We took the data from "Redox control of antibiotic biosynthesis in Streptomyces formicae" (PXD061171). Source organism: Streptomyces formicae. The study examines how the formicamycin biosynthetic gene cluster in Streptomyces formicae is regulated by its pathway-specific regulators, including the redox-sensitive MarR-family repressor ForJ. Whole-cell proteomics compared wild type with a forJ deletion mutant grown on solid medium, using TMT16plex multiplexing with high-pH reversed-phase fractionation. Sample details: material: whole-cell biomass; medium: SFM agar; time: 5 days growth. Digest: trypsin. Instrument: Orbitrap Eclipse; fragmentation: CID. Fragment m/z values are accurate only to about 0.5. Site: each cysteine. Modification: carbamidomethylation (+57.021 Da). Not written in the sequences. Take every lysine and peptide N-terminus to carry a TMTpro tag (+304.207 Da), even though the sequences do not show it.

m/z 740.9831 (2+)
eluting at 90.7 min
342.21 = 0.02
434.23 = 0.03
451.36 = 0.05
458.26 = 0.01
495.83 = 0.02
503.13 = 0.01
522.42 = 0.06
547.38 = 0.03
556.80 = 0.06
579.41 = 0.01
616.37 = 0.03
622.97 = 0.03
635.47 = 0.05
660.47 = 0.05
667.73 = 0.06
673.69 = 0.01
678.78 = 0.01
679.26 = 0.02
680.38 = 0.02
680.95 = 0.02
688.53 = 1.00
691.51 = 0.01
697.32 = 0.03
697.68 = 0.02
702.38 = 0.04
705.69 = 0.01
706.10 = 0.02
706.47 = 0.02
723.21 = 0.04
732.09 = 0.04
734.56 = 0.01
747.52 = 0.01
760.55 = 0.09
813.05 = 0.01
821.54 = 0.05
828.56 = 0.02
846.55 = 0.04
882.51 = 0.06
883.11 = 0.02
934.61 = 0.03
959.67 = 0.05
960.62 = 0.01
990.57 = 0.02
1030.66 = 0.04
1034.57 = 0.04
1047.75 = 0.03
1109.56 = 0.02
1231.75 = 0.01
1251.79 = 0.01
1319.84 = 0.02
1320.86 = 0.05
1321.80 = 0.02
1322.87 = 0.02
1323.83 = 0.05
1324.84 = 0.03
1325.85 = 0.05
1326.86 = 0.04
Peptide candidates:
  ELLSVLAK, 0.99
PTMs: only the fixed ones; Formula: C56[13C]14H123N11[15N]4O18; Precursor error: -0.3 ppm; Share of listed intensity explained: 21%; Source protein: J domain-containing protein (KY5_4105, A0A291QCD3); Precursor neutral mass: 1479.952 Da
Explained peaks: {"451.36": "y1", "522.42": "y2", "547.38": "b2", "635.47": "y3", "660.47": "b3", "732.09": "p-H2O 2+", "747.52": "b4", "821.54": "y5", "828.56": "b5-H2O", "846.55": "b5", "934.61": "y6", "959.67": "b6", "960.62": "b6 iso1", "1030.66": "b7", "1047.75": "y7"}